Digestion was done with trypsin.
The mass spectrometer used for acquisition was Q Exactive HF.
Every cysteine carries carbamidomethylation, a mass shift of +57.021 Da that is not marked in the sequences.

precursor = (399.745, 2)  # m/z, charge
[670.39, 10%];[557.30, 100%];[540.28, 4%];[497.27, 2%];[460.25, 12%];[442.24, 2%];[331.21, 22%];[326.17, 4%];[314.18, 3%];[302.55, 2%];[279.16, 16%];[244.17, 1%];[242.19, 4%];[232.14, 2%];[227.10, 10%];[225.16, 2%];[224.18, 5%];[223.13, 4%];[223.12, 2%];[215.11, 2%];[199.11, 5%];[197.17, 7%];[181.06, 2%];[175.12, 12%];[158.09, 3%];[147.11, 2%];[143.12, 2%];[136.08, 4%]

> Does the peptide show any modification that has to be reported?
No modifications to list.

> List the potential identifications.
#1 KLPEVGR - 0.99

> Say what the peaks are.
{"y1-NH3": 158.09, "y1": 175.12, "internal PE-CO": 199.11, "y2-NH3": 215.11, "b2-H2O": 224.18, "b2-NH3": 225.16, "internal PE": 227.10, "y2": 232.14, "b2": 242.19, "y5^2": 279.16, "y3-NH3": 314.18, "internal PEV": 326.17, "y3": 331.21, "y4-H2O": 442.24, "y4": 460.25, "y5-NH3": 540.28, "y5": 557.30, "y6": 670.39}

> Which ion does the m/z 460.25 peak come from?
You are looking at y4 at m/z 460.25, which corresponds to the last 4 residues (EVGR), charge 1+.

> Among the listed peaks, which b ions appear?
b2.

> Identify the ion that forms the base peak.
m/z 557.30 = y5; the last 5 residues (PEVGR), charge 1+.

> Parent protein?
Sec-independent protein translocase protein tatA/E isogeny (KK1_011071, A0A151TXQ8), residues 88 to 94.